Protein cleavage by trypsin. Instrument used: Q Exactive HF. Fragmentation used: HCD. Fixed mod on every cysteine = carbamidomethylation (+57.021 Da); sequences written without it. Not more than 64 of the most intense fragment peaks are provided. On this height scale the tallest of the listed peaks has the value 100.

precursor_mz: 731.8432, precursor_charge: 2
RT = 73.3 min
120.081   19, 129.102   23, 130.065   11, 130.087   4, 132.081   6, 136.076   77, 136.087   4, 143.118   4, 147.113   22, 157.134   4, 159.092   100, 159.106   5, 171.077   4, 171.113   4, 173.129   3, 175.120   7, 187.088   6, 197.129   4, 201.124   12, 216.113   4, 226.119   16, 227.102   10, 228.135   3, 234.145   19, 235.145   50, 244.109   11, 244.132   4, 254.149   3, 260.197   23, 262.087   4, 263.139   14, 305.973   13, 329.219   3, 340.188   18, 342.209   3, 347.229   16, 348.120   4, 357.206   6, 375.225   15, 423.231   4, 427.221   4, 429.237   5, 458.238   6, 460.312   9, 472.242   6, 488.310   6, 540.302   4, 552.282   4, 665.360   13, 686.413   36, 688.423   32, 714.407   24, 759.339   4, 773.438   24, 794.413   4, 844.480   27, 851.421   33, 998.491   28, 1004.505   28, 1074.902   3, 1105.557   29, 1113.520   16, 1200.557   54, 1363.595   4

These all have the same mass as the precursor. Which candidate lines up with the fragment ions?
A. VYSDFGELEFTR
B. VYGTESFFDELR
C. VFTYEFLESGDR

A; VYSDFGELEFTR. For the b and y ions, the match counts are 11 for A, 4 for B and 2 for C.

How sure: confident
Assignments:
120.081  immonium F
136.076  immonium Y
175.120  y1
235.145  a2
263.139  b2
423.231  y3
552.282  y4
665.360  y5
794.413  y6
851.421  y7
998.491  y8
1113.520  y9
1200.557  y10
1363.595  y11